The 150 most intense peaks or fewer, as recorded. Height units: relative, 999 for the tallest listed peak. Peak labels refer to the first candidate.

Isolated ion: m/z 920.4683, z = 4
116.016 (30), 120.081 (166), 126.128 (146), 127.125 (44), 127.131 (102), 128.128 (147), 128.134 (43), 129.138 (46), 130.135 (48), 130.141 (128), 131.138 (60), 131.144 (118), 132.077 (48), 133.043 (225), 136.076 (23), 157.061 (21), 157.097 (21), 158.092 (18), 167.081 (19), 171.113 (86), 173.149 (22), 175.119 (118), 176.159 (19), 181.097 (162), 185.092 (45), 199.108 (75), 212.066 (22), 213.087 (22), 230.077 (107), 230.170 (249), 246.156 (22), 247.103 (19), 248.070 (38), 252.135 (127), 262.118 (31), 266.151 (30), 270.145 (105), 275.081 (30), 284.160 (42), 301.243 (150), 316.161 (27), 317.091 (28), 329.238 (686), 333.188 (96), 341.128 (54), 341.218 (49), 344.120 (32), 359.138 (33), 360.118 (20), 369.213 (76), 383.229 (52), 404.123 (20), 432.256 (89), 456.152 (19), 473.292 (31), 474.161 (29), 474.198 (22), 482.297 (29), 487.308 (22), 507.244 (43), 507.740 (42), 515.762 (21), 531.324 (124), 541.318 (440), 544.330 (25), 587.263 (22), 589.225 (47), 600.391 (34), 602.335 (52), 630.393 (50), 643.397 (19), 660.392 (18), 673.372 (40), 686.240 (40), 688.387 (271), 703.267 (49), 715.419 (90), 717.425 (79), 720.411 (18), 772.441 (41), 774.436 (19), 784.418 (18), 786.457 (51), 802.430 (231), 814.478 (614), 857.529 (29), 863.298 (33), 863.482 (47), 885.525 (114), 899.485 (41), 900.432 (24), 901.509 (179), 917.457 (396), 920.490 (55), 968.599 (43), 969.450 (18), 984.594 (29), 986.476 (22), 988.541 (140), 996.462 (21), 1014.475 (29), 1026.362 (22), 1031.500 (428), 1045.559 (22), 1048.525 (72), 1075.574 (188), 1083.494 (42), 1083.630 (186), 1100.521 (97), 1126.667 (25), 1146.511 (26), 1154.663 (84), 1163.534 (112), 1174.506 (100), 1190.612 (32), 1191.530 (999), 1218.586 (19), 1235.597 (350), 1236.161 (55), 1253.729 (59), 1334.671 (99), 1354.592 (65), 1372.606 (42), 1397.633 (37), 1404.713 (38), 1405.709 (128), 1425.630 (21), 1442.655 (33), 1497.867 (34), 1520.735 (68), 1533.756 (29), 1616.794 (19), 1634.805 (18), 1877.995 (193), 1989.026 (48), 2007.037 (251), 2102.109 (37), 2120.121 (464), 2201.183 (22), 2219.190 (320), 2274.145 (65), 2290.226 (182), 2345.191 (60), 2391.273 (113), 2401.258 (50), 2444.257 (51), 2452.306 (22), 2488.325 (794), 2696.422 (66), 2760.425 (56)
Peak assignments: F immonium 120.081, tag reporter 126.128, tag reporter 127.125, tag reporter 127.131, tag reporter 128.128, tag reporter 128.134, tag reporter 129.138, tag reporter 130.135, tag reporter 130.141, tag reporter 131.138, tag reporter 131.144, C(cam) immonium 133.043, internal SP-CO 157.097, y1-NH3 158.092, internal SP-H2O 167.081, internal AV 171.113, y1 175.119, internal PT-H2O 181.097, internal SP 185.092, internal PT 199.108, internal PD 213.087, internal ND 230.077, tag ion 230.170, y2 246.156, internal C[Carbamidomethyl]S 248.070, internal PTA-H2O 252.135, internal FN 262.118, internal PSV-H2O 266.151, internal PTA 270.145, internal NC[Carbamidomethyl] 275.081, internal PSV 284.160, a1 301.243, y3-NH3 316.161, b1 329.238, y3 333.188, internal C[Carbamidomethyl]PT-H2O 341.128, internal NDN 344.120, internal C[Carbamidomethyl]PT 359.138, internal PTAV 369.213, internal PSVV 383.229, y4 432.256, internal K[TMT6plex]D 473.292, internal PDFN 474.198, internal PTAVL 482.297, internal EK[TMT6plex] 487.308, y5 531.324, b3 541.318, internal K[TMT6plex]DA 544.330, internal PDFND 589.225, internal LEK[TMT6plex] 600.391, internal EK[TMT6plex]D 602.335, y6 630.393, internal K[TMT6plex]DAV 643.397, a4 660.392, internal EK[TMT6plex]DA 673.372, b4 688.387, internal PDFNDN 703.267, internal LEK[TMT6plex]D 715.419, y7 717.425, a5 774.436, b5-H2O 784.418, b5 802.430, y8 814.478, b6-NH3 900.432, y9 901.509, b6 917.457, y10 988.541, b7-NH3 1014.475, b7 1031.500, y11 1075.574, a8 1163.534, b8-NH3 1174.506, b8 1191.530, y12-NH3 1218.586, y12 1235.597, y22-NH3²⁺ 1236.161, y13 1334.671, b10-NH3 1372.606, y14 1405.709, b11-H2O 1442.655, y15 1520.735, y16 1877.995, y17-H2O 1989.026, y17 2007.037, y18-H2O 2102.109, y18 2120.121, y19-H2O 2201.183, y19 2219.190, b16 2274.145, y20 2290.226, b17 2345.191, y21 2391.273, b18 2444.257, y22 2488.325
Suggested sequence: [TMT6plex]-VPDFNDNC[Carbamidomethyl]PTAVLEK[TMT6plex]DAVC[Carbamidomethyl]SSSPSVVVSAR (prob. 99%)
Mods: a TMT 6/10/11-plex tag on the N-terminus, carbamidomethylation on C8, a TMT 6/10/11-plex tag on K15 and carbamidomethylation on C19 | Theoretical neutral mass: 3677.8435 Da | Matched intensity: 85% | Cleavages seen: 28 of 29 | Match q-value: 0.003 | From protein: Desmoglein-3 (DSG3, P32926) | Residues: 485-514 | Organism: Homo sapiens

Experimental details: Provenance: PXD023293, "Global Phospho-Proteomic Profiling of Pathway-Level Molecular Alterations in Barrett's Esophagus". The sample was sourced from Homo sapiens. The sample: material: esophageal biopsy; multiplexed: Barrett's esophagus, paired adjacent normal and non-Barrett's control biopsies. The protein sample was treated with trypsin for digestion. MS used: Q Exactive HF-X. Fragment m/z values are singly charged equivalents where a charge could be assigned, and as recorded otherwise.